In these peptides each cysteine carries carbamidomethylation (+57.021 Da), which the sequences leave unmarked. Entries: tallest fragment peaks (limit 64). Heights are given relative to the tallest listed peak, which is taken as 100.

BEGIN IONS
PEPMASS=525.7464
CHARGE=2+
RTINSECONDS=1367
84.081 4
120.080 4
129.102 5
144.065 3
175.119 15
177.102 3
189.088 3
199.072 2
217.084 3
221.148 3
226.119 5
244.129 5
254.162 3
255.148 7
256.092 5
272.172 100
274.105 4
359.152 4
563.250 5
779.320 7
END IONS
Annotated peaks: y1+ (175.119), y2+ (272.172), b2+ (217.084), b3+ (274.105), b7+ (779.320), y2-H2O+ (254.162), y2-NH3+ (255.148), b2-H2O+ (199.072), b3-H2O+ (256.092), a2+ (189.088), int DK (244.129), imm(K-NH3) (84.081), imm(F) (120.080)
Peptide call: DTGFDKDPR, almost certain
Elemental formula: C44H67N13O17
Calculated monoisotopic mass: 1049.4778 Da
Mass error: +0.4 ppm
Matched intensity: 85%
Bonds covered: 4 of 8
Species: Streptococcus pneumoniae
Precursor neutral mass: 1049.478 Da
Stretches of unproven order: D1-T2, F4-D7

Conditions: The study covers Streptococcus pneumoniae TIGR4 and Streptococcus pneumoniae D39. Sample conditions: strain: D39; genotype: wild type; material: cell lysate; extract: size-exclusion fractions 4-5, >10 kDa, SDS-PAGE band. The enzyme used for digestion was trypsin. MS instrument: Q Exactive HF.